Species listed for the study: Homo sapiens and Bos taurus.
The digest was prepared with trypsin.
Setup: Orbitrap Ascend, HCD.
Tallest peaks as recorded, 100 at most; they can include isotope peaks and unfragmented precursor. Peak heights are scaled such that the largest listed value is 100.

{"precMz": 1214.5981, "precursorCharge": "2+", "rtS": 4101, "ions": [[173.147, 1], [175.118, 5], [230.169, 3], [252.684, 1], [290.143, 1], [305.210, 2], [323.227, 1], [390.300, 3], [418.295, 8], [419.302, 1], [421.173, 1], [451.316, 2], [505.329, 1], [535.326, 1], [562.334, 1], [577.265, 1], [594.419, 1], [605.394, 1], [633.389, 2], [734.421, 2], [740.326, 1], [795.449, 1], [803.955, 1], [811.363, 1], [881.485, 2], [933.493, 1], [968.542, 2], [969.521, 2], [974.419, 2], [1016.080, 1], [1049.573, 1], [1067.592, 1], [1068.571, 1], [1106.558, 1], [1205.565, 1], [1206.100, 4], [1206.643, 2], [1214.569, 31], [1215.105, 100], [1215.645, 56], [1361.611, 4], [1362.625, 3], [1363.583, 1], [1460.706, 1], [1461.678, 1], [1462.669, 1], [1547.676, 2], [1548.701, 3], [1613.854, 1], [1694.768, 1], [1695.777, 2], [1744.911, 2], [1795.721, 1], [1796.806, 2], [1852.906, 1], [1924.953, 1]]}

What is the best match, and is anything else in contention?
(+304.21)-ISGATFSVGSGSVYAYGVMDR
Confidence: 99%

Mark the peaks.
y1 (175.118), y2 (290.143), tag ion (305.210), a1 (390.300), b1 (418.295), b2 (505.329), y5 (577.265), b4 (633.389), b5 (734.421), y6 (740.326), y7 (811.363), b6 (881.485), b7 (968.542), y8 (974.419), b8-H2O (1049.573), b8 (1067.592), prec-NH3(2+) (1206.100), y13 (1361.611), y13 13C (1362.625), y14 (1460.706), y15 (1547.676), y16 (1694.768), y16 13C (1695.777)

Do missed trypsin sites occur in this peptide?
No missed cleavages.